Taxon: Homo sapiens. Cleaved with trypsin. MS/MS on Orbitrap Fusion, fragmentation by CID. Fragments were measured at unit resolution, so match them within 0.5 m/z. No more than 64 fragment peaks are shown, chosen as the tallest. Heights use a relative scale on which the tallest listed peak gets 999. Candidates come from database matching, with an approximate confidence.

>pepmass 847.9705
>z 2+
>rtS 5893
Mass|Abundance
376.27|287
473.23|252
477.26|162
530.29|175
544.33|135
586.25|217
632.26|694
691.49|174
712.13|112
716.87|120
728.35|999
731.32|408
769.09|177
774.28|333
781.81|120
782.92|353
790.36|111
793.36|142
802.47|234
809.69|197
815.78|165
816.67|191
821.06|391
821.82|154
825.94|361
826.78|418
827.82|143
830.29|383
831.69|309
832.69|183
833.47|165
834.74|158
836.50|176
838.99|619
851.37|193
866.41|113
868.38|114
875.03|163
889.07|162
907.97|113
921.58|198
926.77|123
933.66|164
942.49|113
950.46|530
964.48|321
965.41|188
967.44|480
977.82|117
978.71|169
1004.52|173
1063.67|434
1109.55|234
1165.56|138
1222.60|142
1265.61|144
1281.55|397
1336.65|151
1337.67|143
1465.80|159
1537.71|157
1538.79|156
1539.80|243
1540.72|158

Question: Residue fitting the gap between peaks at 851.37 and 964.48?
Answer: The gap equals 113.11 and corresponds to leucine or isoleucine (L/I), which has a residue mass of 113.08.

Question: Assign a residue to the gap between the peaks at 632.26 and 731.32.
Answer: A gap of 99.06 fits valine (V), residue mass 99.07.

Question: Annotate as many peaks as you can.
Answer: 376.27 y1 +K[TMT6plex] | 477.26 y2 +T | 691.49 y4 +TI | 851.37 y5 +C[Carbamidomethyl] | 964.48 y6 +L | 1063.67 y7 +V | 1265.61 y9 +SD | 1336.65 y10 +A | 632.26 b4 | 731.32 b5 +V | 1004.52 b7 +LC[Carbamidomethyl] | 838.99 prec-H2O++ | 965.41 y6 M+1 | 1337.67 y10 M+1

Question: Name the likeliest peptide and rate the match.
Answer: [TMT6plex]-EASDVLC[Carbamidomethyl]TITK[TMT6plex]
Est. probability: 99%